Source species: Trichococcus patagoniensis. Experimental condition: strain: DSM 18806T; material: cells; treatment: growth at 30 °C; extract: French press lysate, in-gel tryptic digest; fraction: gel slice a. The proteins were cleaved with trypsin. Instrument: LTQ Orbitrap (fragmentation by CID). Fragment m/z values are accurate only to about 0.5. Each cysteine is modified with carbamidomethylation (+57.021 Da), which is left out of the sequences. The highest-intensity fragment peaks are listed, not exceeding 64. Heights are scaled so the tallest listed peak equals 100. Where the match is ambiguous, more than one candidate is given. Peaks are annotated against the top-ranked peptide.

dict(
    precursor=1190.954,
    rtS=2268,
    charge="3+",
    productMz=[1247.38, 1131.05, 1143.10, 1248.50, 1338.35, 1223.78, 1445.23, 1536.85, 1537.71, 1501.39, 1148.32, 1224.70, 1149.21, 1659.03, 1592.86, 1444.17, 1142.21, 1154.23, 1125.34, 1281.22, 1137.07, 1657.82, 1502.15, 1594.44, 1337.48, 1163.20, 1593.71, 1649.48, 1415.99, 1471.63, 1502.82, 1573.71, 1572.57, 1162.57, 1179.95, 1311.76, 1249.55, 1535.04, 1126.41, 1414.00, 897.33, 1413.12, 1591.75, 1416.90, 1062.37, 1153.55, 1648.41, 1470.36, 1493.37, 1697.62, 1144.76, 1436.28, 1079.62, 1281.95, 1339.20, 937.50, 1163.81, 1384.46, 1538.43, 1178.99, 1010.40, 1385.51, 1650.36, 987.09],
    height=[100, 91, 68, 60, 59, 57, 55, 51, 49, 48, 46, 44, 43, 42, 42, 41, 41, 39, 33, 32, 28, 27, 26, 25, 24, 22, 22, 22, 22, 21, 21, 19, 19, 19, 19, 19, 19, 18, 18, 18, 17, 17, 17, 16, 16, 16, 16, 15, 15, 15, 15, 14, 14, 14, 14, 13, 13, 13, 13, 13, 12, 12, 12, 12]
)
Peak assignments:
897.33: b9+
937.50: y17++
987.09: y18++
1010.40: b10+
1079.62: y9+
1131.05: y21++
1148.32: y33+++
1162.57: b23++
1223.78: y23++
1281.22: y24++
1311.76: b13+
1415.99: y27++
1444.17: y28++
1470.36: b29++
1471.63: y13+
1501.39: y29++
1536.85: y30++
1591.75: b31++
1648.41: b32++
1657.82: y32++
Best match: KQEIANGGVLDADTSVVSTLTSHPAGYINKDLEK
Confidence in the match: 0.99
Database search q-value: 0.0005; Source protein: Formate acetyltransferase (C8U37_10680, A0A2T5IM95); Position in protein: 56-89; Protein's organism: Trichococcus patagoniensis; Observed mass: 3569.840 Da